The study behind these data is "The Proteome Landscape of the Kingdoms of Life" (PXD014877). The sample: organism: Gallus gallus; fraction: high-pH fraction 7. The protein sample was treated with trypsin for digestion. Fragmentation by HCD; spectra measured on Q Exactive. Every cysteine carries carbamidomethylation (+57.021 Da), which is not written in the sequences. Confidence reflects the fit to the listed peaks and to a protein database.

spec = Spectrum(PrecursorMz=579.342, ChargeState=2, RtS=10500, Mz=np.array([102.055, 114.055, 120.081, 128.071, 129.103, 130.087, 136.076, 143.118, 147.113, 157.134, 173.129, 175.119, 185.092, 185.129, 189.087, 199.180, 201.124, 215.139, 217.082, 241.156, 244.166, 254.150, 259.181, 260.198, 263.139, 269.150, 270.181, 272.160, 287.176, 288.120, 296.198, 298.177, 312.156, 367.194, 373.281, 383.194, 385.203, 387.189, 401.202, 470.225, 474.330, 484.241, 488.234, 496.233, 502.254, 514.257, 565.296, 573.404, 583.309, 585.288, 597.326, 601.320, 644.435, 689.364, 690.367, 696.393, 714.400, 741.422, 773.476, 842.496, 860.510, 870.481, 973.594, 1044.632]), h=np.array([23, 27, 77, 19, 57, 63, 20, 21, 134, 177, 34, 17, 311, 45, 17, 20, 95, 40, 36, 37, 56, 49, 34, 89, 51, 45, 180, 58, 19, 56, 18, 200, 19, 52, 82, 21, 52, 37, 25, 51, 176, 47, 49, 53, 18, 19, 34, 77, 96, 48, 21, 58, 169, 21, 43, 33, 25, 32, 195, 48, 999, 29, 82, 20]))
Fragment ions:
* 860.510 = y8
* 185.092 = b2
* 298.177 = b3
* 773.476 = y7
* 270.181 = a3
* 157.134 = internal AI-CO
* 474.330 = y4
* 644.435 = y6
* 147.113 = y1
* 201.124 = internal IS
* 260.198 = y2
* 973.594 = y9
* 373.281 = y3
* 573.404 = y5
* 130.087 = y1-NH3
* 272.160 = internal AIS
* 129.103 = y1-H2O
* 288.120 = internal SEA
* 367.194 = b4-H2O
* 254.150 = internal AIS-H2O
* 585.288 = b6
* 842.496 = y8-H2O
* 185.129 = internal AI
* 215.139 = internal TL
* 387.189 = internal SEAV
* 217.082 = internal SE
* 173.129 = internal IS-CO
* 114.055 = b1
* 401.202 = internal AISE
* 102.055 = imm(E)
* 1044.632 = y10
* 514.257 = b5
* 189.087 = internal SE-CO
Possible identities: {"(ac)-AAISEAVTLLK": "very strong"}
Mods: acetylation on the N-terminus
Intensity explained: 77%
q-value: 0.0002
Order not shown by the fragments: none